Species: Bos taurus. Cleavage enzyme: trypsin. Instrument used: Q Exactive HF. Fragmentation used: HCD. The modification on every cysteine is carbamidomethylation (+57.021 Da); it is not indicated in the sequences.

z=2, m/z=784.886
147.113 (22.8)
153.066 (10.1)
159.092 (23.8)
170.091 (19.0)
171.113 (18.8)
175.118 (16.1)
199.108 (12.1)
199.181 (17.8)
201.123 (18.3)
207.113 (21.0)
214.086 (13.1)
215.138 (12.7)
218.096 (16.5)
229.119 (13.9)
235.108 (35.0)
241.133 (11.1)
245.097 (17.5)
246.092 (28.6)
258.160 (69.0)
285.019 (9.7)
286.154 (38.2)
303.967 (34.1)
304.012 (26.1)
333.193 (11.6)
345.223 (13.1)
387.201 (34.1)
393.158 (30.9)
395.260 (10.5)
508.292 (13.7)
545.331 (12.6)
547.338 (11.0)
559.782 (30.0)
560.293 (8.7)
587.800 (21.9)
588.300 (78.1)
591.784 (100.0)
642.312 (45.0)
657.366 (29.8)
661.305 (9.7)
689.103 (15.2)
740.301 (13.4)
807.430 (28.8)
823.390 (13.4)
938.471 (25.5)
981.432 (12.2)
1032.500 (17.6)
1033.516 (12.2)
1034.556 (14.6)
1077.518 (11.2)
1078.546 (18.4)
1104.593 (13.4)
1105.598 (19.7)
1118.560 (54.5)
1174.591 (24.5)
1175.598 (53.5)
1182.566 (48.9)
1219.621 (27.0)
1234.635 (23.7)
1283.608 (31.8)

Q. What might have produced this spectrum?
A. WVTPM(ox)MGELYGLR (prob. 0.95)

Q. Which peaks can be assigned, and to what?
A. 159.092 (imm W); 175.118 (y1); 258.160 (a2); 286.154 (b2); 345.223 (y3); 387.201 (b3); 559.782 (y10-CH4SO²⁺); 591.784 (y10²⁺); 642.312 (y11²⁺); 807.430 (y7); 938.471 (y8); 1118.560 (y10-CH4SO); 1182.566 (y10); 1283.608 (y11)

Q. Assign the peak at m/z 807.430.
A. You are looking at y7 at m/z 807.430, which corresponds to the last 7 residues (GELYGLR), charge 1+.